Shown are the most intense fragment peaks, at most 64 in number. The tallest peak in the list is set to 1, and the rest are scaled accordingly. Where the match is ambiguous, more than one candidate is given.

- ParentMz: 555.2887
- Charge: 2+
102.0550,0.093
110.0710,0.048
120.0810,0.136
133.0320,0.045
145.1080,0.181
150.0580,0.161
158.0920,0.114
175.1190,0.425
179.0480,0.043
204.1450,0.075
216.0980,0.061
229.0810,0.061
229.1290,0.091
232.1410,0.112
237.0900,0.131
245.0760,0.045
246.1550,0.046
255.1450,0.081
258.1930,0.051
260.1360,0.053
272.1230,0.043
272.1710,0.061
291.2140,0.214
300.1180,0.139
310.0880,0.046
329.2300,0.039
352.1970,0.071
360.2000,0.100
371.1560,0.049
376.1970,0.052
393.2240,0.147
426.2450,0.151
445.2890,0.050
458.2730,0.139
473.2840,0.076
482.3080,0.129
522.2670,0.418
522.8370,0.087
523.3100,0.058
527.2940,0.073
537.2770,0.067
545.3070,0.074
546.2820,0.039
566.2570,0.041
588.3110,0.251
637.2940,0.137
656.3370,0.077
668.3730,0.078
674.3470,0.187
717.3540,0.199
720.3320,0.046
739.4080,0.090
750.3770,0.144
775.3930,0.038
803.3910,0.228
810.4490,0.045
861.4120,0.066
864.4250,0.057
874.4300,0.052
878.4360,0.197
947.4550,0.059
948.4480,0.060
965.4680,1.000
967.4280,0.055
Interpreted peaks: 102.0550 -> imm(E); 120.0810 -> imm(F); 145.1080 -> cleaved tag; 158.0920 -> y1-NH3; 175.1190 -> y1; 204.1450 -> a1; 229.1290 -> y2-NH3; 232.1410 -> b1; 246.1550 -> y2; 360.2000 -> b2; 376.1970 -> y3-NH3; 393.2240 -> y3; 445.2890 -> a3; 473.2840 -> b3; 522.2670 -> y4; 546.2820 -> precursor-H2O++; 588.3110 -> b4; 637.2940 -> y5; 717.3540 -> b5; 750.3770 -> y6; 861.4120 -> y7-NH3; 864.4250 -> b6; 878.4360 -> y7
Candidate peptides: {"(itraq4)-SQLDEFAR": "very strong"}
Modifications: an iTRAQ 4-plex tag on the N-terminus; Theoretical neutral mass: 1108.5635 Da; Precursor mass error: -0.6 ppm; Bonds covered: 7 of 7; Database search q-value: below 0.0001; Source protein: Dynein, axonemal, heavy chain 10 (Dnah10, D3YYQ8); Position in protein: 1312-1319; Measured neutral mass: 1108.563 Da

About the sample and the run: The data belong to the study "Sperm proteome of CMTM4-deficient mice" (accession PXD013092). The biological material was derived from Mus musculus. Experimental condition: material: sperm; itraq mix: Cmtm4 knockout and wild type. Peptides were generated by digestion with trypsin. Data acquired on Q Exactive.